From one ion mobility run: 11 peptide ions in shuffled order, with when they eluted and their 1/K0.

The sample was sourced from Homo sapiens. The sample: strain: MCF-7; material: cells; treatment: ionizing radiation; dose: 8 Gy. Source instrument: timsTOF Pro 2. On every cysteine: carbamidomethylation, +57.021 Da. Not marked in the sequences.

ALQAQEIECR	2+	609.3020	20.8	0.913
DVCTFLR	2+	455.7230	35.1	0.814
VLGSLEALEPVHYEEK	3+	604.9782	41.5	0.926
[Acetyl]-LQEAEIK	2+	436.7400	19.5	0.840
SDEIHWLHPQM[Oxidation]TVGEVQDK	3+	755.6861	41.3	0.925
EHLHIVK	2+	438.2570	11.8	0.816
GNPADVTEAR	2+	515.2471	14.1	0.831
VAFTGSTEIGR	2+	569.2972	27.4	0.901
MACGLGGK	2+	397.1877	13.9	0.764
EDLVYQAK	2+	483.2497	21.1	0.834
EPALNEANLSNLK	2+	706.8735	33.8	0.993